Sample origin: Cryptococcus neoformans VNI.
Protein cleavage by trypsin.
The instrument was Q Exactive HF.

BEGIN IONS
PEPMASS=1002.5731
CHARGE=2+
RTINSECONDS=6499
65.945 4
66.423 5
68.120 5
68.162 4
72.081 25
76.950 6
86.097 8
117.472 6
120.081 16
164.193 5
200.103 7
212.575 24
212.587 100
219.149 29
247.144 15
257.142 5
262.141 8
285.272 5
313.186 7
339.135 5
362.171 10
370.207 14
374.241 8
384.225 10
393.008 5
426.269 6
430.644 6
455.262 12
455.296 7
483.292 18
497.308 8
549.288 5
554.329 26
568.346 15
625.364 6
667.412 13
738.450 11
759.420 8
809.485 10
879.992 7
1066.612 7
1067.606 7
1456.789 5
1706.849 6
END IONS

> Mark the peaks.
y2 (262.141); y5 (549.288); y7 (759.420); y10 (1066.612); b4 (370.207); b5 (483.292); b6 (554.329); b7 (667.412); b8 (738.450); b9 (809.485); a5 (455.296); internal AQI (313.186); internal AAQI (384.225); internal QIAL (426.269); Imm-V (72.081); Imm-L/I (86.097); y10 isotope (1067.606)

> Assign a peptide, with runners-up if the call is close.
VAAQIALAAEPPLPITSVDK, 0.99

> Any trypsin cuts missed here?
No missed sites.

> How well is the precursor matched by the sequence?
Computed m/z 1002.5724, giving +0.7 ppm error.

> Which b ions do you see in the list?
b4, b5, b6, b7, b8 and b9.